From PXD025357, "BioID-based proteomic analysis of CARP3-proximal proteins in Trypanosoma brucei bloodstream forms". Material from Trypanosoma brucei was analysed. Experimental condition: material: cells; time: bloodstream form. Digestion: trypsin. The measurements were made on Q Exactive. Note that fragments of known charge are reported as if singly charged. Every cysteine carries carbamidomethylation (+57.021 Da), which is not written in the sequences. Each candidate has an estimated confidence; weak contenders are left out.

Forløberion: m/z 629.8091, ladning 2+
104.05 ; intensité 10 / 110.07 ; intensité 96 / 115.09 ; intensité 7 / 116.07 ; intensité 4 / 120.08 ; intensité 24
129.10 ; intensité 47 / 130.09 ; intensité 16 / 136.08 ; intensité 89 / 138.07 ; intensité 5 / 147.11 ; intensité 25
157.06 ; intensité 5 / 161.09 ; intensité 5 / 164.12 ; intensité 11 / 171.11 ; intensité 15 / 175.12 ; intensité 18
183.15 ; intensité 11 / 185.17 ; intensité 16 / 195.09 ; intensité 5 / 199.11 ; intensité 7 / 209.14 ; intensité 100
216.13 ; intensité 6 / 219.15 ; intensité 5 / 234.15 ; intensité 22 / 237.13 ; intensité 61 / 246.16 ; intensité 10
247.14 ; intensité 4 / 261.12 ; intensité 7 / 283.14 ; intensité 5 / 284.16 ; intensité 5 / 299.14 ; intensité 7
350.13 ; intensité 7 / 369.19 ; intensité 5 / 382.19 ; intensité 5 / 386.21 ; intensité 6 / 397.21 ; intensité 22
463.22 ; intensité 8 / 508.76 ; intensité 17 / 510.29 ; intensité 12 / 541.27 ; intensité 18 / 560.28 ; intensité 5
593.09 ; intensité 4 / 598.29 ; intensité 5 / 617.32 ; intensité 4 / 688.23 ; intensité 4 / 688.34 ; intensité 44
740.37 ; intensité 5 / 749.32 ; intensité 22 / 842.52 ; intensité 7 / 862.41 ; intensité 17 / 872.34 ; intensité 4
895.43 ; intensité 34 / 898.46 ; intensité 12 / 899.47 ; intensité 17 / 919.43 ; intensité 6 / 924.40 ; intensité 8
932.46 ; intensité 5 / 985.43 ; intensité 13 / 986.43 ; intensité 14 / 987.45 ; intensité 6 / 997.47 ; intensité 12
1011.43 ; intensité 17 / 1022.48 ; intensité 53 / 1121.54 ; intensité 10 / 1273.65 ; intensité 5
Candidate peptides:
1) HVYGYELYSK | 0.99
PTMs: none
Formula: C60H83N13O17
Precursor error: +0.5 ppm
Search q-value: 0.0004
Species: Trypanosoma brucei
Marked peaks: 147.11 is y1+; 234.15 is y2+; 397.21 is y3+; 510.29 is y4+; 1022.48 is y8+; 1121.54 is y9+; 237.13 is b2+; 749.32 is b6+; 862.41 is b7+; 129.10 is y1-H2O+; 130.09 is y1-NH3+; 216.13 is y2-H2O+; 382.19 is b3-H2O+; 209.14 is a2+; 350.13 is int. GYE; 463.22 is int. GYEL; 110.07 is imm. H; 136.08 is imm. Y